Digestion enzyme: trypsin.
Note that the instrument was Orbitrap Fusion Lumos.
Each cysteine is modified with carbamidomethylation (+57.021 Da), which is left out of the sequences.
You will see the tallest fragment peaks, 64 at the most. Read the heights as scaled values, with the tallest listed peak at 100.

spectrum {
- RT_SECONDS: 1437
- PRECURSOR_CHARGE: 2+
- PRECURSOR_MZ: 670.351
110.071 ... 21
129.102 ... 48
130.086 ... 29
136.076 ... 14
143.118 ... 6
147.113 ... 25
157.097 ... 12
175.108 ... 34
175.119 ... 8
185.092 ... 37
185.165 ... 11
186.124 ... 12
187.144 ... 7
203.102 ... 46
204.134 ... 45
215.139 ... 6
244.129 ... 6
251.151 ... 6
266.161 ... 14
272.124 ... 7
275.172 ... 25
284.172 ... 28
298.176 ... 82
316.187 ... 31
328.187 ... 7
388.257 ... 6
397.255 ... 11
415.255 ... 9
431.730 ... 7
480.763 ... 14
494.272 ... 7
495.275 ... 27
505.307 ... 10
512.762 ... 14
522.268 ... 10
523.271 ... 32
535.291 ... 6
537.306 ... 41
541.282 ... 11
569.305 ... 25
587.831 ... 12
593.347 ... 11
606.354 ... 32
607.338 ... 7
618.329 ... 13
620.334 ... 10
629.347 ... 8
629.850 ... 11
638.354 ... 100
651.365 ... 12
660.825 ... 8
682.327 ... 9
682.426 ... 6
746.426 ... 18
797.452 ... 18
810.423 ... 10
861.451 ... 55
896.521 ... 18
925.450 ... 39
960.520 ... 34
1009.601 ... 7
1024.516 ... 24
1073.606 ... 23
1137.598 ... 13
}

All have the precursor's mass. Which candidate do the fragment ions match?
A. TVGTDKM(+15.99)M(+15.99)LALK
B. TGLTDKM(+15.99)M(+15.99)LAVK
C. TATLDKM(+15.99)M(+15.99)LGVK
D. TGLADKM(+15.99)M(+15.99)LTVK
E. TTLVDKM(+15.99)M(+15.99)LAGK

E; TTLVDKM(+15.99)M(+15.99)LAGK. Number of matched b and y ions: 1 for A, 1 for B, 1 for C, 2 for D and 15 for E.

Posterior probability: 99%
Explained peaks: {"129.10": "y1-H2O", "130.09": "y1-NH3", "147.11": "y1", "175.11": "a2", "185.09": "b2-H2O", "186.12": "y2-H2O", "203.10": "b2", "204.13": "y2", "275.17": "y3", "298.18": "b3-H2O", "316.19": "b3", "328.19": "internal-LVD", "388.26": "y4", "415.26": "b4", "480.76": "y9-CH4SO²⁺", "512.76": "y9²⁺", "535.29": "y5", "537.31": "y10-CH4SO²⁺", "569.31": "y10²⁺", "618.33": "y6-CH4SO", "638.35": "precursor-CH4SO²⁺", "682.33": "y6", "746.43": "y7-CH4SO", "810.42": "y7", "861.45": "y8-CH4SO", "925.45": "y8", "960.52": "y9-CH4SO", "1024.52": "y9", "1073.61": "y10-CH4SO", "1137.60": "y10"}